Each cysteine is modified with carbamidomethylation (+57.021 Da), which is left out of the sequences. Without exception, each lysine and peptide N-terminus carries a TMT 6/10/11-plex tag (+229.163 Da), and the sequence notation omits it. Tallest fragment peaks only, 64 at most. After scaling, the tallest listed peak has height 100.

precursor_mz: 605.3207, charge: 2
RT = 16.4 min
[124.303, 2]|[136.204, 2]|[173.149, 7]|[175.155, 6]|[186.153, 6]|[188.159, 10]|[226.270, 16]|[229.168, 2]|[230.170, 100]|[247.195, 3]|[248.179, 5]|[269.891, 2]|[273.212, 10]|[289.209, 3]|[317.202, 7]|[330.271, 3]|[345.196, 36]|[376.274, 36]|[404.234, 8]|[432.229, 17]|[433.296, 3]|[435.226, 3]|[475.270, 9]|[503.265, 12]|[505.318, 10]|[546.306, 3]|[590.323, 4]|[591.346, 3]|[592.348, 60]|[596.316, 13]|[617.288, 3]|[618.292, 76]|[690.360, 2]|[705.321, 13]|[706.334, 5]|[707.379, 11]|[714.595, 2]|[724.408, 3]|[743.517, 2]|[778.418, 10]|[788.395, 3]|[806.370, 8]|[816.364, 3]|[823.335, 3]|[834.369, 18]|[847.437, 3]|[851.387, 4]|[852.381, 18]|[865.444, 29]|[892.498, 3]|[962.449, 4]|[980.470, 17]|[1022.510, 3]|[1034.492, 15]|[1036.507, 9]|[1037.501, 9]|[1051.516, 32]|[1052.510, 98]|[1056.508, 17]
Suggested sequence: DSADSEK (firm, 99%)
Modifications: only the fixed ones | Chemical formula: C44[13C]8H86N10[15N]2O20 | Calculated monoisotopic mass: 1208.6290 Da | Error: -1.8 ppm | Backbone bonds with an ion: 6 of 6 | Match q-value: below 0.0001 | Protein: Protein YIPF6 (YIPF6, Q96EC8) | Residues: 108-114 | Taxon: Homo sapiens | Precursor neutral mass: 1208.627 Da | Residues the ladder does not order: none
Fragment ions:
[124.303, 2] = unknown|[136.204, 2] = unknown|[173.149, 7] = unknown|[175.155, 6] = unknown|[186.153, 6] = unknown|[188.159, 10] = unknown|[226.270, 16] = unknown|[229.168, 2] = unknown|[230.170, 100] = intact tag|[247.195, 3] = unknown|[248.179, 5] = unknown|[269.891, 2] = unknown|[273.212, 10] = unknown|[289.209, 3] = unknown|[317.202, 7] = a1+|[330.271, 3] = unknown|[345.196, 36] = b1+|[376.274, 36] = y1+|[404.234, 8] = a2+|[432.229, 17] = b2+|[433.296, 3] = unknown|[435.226, 3] = unknown|[475.270, 9] = a3+|[503.265, 12] = b3+|[505.318, 10] = y2+|[546.306, 3] = unknown|[590.323, 4] = unknown|[591.346, 3] = unknown|[592.348, 60] = y3+|[596.316, 13] = parent-H2O++|[617.288, 3] = unknown|[618.292, 76] = b4+|[690.360, 2] = unknown|[705.321, 13] = b5+|[706.334, 5] = unknown|[707.379, 11] = y4+|[714.595, 2] = unknown|[724.408, 3] = unknown|[743.517, 2] = unknown|[778.418, 10] = y5+|[788.395, 3] = unknown|[806.370, 8] = a6+|[816.364, 3] = unknown|[823.335, 3] = unknown|[834.369, 18] = b6+|[847.437, 3] = y6-H2O+|[851.387, 4] = unknown|[852.381, 18] = unknown|[865.444, 29] = y6+|[892.498, 3] = unknown|[962.449, 4] = unknown|[980.470, 17] = unknown|[1022.510, 3] = unknown|[1034.492, 15] = unknown|[1036.507, 9] = unknown|[1037.501, 9] = unknown|[1051.516, 32] = unknown|[1052.510, 98] = unknown|[1056.508, 17] = unknown

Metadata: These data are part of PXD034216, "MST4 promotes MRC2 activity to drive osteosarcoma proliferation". The specimen is from Homo sapiens. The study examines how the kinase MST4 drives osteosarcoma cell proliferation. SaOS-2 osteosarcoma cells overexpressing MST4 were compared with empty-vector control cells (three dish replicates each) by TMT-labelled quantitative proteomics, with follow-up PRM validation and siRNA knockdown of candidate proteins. Sample details: strain: SaOS-2; material: osteosarcoma cells; tmt mix: MST4 overexpression and empty vector control, three replicates each. Digestion was done with trypsin. The instrument was Orbitrap Fusion, and the fragmentation method was HCD.